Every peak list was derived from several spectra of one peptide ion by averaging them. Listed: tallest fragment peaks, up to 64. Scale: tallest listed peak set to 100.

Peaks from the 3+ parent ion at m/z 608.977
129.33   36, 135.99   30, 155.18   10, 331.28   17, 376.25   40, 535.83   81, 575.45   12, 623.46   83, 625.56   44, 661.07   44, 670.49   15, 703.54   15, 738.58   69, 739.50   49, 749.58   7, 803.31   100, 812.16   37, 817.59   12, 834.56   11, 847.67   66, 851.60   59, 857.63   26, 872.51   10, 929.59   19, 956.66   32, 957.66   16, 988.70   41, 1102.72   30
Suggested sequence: MAQSSAFNHLDHVVIR
Confidence: near certain
Molecular formula: C79H125N25O23S
Theoretical neutral mass: 1823.9101 Da
Matched intensity: 51%
Residues whose order the peaks leave open: V13-R16
Interpreted peaks: 623.46 = y5 | 738.58 = y6 | 847.67 = y15 2+ | 851.60 = y7 | 625.56 = y10 2+ | 661.07 = y11 2+ | 988.70 = y8 | 812.16 = y14 2+ | 1102.72 = y9 | 331.28 = b3 | 670.49 = b12 2+ | 834.56 = y7-NH3

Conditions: Sample origin: Zea mays. These are HCD spectra. Fragments were measured at unit resolution, so match them within 0.5 m/z.